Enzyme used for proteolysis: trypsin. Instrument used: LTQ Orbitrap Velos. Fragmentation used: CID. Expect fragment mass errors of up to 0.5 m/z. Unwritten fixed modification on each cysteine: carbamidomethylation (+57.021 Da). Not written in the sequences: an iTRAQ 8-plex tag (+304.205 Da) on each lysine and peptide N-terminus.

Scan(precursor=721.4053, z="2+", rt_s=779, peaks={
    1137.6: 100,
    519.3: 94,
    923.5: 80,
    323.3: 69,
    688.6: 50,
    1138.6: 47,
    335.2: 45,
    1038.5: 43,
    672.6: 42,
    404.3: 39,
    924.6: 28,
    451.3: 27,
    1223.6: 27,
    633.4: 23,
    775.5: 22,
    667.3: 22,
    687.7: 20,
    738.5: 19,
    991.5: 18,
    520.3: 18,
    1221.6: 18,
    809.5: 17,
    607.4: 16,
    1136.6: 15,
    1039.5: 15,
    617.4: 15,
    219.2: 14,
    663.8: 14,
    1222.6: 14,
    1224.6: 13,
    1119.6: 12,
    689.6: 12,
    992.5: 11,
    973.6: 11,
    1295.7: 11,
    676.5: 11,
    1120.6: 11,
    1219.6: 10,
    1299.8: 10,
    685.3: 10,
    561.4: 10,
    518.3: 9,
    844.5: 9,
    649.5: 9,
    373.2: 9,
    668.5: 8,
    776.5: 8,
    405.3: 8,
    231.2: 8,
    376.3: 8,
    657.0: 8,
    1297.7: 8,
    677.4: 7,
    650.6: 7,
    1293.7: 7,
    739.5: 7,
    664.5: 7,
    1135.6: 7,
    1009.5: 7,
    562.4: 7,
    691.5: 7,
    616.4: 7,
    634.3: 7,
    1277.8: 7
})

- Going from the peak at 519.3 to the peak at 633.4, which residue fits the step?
  Gap: 114.1 | Match: asparagine (N) | Residue mass: 114.0

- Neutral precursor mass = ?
  Take the m/z, subtract 1.00728, multiply what remains by 2, and you get 1440.796 Da.

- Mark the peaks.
  - b2, 519.3
- y6, 923.5
- y7, 1038.5
- b1, 404.3
- y6 M+1, 924.6
- y1, 451.3
- b3, 633.4
- b5, 775.5
- y3, 667.3
- y4, 738.5
- b7, 991.5
- b2 M+1, 520.3
- y5, 809.5
- y7 M+1, 1039.5
- b7 M+1, 992.5
- b7-18, 973.6
- b6-18, 844.5
- y3-18, 649.5
- y3 M+1, 668.5
- b5 M+1, 776.5
- b1 M+1, 405.3
- a1, 376.3
- y4 M+1, 739.5
- b3-17, 616.4
- b3 M+1, 634.3

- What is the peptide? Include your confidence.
  VDNAASEK
Estimated confidence: very high

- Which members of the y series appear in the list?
  y1, y3, y4, y5, y6 and y7.

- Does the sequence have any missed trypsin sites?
  Zero missed sites.